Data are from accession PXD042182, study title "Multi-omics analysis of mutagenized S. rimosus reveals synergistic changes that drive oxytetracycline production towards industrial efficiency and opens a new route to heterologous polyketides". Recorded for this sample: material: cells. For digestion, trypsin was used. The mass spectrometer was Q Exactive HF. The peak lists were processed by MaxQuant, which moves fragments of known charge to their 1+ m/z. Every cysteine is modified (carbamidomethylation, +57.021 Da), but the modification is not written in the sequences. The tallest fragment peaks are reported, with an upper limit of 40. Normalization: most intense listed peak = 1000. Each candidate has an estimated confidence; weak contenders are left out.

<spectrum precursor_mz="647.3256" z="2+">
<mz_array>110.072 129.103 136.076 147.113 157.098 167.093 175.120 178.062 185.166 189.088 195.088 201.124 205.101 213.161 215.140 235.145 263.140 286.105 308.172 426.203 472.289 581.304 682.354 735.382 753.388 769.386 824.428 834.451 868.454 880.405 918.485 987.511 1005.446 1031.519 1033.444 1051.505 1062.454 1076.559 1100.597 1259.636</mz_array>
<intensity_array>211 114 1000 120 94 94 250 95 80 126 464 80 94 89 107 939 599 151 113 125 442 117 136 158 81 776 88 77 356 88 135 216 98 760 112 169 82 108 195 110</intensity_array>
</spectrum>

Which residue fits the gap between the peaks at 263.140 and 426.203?
The gap is 163.063, which matches tyrosine (Y), residue mass 163.063.

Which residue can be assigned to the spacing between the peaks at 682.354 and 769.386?
Taking the difference yields 87.032, in agreement with serine (S), residue mass 87.032.

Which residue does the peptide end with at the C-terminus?
Arginine (R)

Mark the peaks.
136.076	imm. Y
175.120	y1
189.088	internal ST
235.145	a2
263.140	b2
426.203	b3
581.304	y5
682.354	y6
769.386	y7
868.454	y8
1031.519	y9

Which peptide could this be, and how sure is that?
YVYVSTGSVYR 0.99